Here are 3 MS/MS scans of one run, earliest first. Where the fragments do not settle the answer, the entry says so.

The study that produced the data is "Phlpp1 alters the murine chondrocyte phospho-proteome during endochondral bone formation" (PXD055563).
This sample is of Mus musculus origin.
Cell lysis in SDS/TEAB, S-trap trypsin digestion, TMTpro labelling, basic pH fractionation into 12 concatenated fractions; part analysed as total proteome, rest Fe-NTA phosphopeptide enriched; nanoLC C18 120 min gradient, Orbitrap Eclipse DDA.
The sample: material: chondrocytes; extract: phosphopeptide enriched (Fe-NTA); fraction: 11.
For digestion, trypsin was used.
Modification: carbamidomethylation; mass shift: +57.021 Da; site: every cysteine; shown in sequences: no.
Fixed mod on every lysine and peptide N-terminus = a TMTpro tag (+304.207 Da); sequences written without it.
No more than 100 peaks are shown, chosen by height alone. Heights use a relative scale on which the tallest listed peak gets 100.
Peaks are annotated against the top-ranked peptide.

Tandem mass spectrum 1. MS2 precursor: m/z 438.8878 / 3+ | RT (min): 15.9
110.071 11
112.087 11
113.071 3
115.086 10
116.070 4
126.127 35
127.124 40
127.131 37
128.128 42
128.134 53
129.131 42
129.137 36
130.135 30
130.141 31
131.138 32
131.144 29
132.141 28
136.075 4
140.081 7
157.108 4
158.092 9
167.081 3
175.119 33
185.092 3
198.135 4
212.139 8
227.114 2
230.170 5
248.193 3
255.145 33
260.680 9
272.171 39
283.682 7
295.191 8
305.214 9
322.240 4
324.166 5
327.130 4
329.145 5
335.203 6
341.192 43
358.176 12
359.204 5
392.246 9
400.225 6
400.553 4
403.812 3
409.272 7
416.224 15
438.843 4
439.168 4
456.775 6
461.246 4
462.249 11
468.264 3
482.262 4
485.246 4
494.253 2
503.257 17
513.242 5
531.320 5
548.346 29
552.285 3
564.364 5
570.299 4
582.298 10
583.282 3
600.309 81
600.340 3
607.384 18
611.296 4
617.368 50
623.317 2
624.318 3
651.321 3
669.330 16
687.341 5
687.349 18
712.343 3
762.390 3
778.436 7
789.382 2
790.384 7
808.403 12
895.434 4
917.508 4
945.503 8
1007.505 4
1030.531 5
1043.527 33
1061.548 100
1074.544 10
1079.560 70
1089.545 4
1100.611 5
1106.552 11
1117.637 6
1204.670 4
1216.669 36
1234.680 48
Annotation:
mz,ion
600.309,y6
128.134,reporter
617.368,b3-H3PO4
341.192,y3-H2O
128.128,reporter
129.131,reporter
127.124,reporter
272.171,y2
127.131,reporter
129.137,reporter
126.127,reporter
175.119,y1
255.145,y2-NH3
131.138,reporter
130.141,reporter
130.135,reporter
548.346,b2
131.144,reporter
132.141,reporter
687.349,a3
503.257,y5
669.330,y7-H3PO4
358.176,b3²⁺
112.087,immonium R-NH3
582.298,y6-H2O
392.246,b1
305.214,cleaved tag
158.092,y1-NH3
945.503,b7-H3PO4
359.204,y3
329.145,internal PGSS
531.320,b2-NH3
513.242,b7-H2O²⁺
485.246,y5-H2O
157.108,y1-H2O
583.282,y6-NH3
Candidates, best first:
  SRS(+79.97)PGSSPR (70%)

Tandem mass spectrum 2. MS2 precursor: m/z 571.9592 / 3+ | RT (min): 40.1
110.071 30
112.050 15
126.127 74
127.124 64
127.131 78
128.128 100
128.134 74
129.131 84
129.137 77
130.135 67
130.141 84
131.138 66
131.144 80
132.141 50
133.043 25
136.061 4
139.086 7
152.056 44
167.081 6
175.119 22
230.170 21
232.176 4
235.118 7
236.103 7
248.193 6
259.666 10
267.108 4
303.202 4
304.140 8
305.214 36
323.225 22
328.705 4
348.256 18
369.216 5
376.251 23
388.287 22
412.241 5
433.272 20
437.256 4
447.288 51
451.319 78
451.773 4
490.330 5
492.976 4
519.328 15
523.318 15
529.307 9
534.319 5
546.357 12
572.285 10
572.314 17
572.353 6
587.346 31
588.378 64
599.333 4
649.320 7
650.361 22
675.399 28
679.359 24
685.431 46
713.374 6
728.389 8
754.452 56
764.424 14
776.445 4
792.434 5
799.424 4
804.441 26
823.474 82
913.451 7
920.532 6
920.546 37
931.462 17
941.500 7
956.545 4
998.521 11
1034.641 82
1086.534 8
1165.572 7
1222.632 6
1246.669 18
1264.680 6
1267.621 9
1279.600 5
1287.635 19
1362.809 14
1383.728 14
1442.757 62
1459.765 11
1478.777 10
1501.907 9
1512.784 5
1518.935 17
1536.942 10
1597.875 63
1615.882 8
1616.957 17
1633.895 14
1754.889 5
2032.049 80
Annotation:
mz,ion
128.128,reporter
130.141,reporter
129.131,reporter
131.144,reporter
127.131,reporter
451.319,y1
129.137,reporter
128.134,reporter
126.127,reporter
130.135,reporter
131.138,reporter
127.124,reporter
588.378,y2
754.452,y4-H3PO4
447.288,b2
132.141,reporter
685.431,y3
305.214,cleaved tag
110.071,immonium H
133.043,immonium C(cam)
376.251,b1
348.256,a1
931.462,b7-H3PO4
1165.572,b9-H3PO4
490.330,a3
Candidates, best first:
  AAACPSS(+79.97)PHK (90%)
Modified residues: phosphorylation on S7
Error: -0.5 ppm
Order not fixed by the main ion series: A3-S7

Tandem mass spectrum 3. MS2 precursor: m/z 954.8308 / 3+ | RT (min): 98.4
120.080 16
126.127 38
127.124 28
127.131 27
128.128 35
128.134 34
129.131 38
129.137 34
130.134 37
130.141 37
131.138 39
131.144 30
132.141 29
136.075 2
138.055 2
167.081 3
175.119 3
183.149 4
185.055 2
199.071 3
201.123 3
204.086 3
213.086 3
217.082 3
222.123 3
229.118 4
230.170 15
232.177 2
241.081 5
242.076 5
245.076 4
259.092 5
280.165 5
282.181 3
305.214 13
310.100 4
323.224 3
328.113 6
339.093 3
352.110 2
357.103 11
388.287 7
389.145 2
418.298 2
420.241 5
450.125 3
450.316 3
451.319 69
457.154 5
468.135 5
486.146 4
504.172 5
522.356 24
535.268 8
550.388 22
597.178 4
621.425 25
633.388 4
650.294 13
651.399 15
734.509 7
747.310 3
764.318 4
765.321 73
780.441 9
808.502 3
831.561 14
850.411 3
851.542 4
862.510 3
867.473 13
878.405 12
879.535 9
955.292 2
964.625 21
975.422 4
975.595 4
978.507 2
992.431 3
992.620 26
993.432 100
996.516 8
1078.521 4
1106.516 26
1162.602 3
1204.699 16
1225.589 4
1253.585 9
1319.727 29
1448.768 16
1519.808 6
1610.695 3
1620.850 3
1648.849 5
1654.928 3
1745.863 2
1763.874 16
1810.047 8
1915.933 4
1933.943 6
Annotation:
mz,ion
451.319,y1
131.138,reporter
129.131,reporter
126.127,reporter
130.141,reporter
130.134,reporter
128.128,reporter
128.134,reporter
129.137,reporter
131.144,reporter
132.141,reporter
1319.727,b9
127.124,reporter
127.131,reporter
992.620,b6
621.425,y3
550.388,y2
964.625,a6
120.080,immonium F
1763.874,b13
1204.699,b8
1448.768,b10
831.561,y5
305.214,cleaved tag
878.405,y13-H2O²⁺
879.535,b5
734.509,y4
1519.808,b11
1933.943,b15-H3PO4
328.113,internal PDD
1648.849,b12
457.154,internal PDDE
975.595,b6-NH3
851.542,a5
1620.850,a12
282.181,internal ALP
862.510,b5-NH3
808.502,b4
1745.863,b13-H2O
Candidates, best first:
  RVTFALPDDEAEDTS(+79.97)PLAVK (95%)
Modified residues: phosphorylation on S15
Error: -0.1 ppm
Order not fixed by the main ion series: R1-F4, P7-D8, T14-S15